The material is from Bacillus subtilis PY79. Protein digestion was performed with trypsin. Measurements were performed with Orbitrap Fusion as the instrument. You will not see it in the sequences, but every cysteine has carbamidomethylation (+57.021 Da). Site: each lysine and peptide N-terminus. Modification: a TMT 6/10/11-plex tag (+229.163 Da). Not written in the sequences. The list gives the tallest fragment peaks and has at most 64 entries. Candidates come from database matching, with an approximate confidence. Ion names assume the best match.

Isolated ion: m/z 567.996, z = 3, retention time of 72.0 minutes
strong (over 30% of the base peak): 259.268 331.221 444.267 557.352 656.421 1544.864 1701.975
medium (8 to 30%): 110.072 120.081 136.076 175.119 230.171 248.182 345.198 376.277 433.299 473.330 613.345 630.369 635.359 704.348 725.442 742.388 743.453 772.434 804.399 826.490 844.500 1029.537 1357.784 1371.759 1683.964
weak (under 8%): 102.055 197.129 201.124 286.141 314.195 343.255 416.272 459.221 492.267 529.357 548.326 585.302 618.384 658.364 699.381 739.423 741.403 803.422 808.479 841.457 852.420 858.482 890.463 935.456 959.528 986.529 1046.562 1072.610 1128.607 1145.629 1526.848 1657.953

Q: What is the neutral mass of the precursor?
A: Multiplying (m/z − 1.00728) by 3 gives a neutral mass of 1700.966 Da.

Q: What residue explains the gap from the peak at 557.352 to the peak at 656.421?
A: Delta = 99.069; match: valine (V) (residue mass 99.068).

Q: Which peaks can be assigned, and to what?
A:
- 175.119: y1
- 331.221: y2
- 630.369: y5
- 858.482: y7
- 959.528: y8
- 1046.562: y9
- 1145.629: y10
- 1357.784: y12
- 345.198: b1
- 444.267: b2
- 557.352: b3
- 656.421: b4
- 743.453: b5
- 844.500: b6
- 1072.610: b8
- 1371.759: b11
- 314.195: y2-NH3
- 613.345: y5-NH3
- 741.403: y6-H2O
- 742.388: y6-NH3
- 841.457: y7-NH3
- 1029.537: y9-NH3
- 1128.607: y10-NH3
- 725.442: b5-H2O
- 826.490: b6-H2O
- 416.272: a2
- 529.357: a3
- 1701.975: precursor
- 201.124: internal TV
- 102.055: E immonium
- 230.171: cleaved tag

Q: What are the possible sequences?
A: DVLVSTVEALN(+0.98)RR
Reliability: 0.99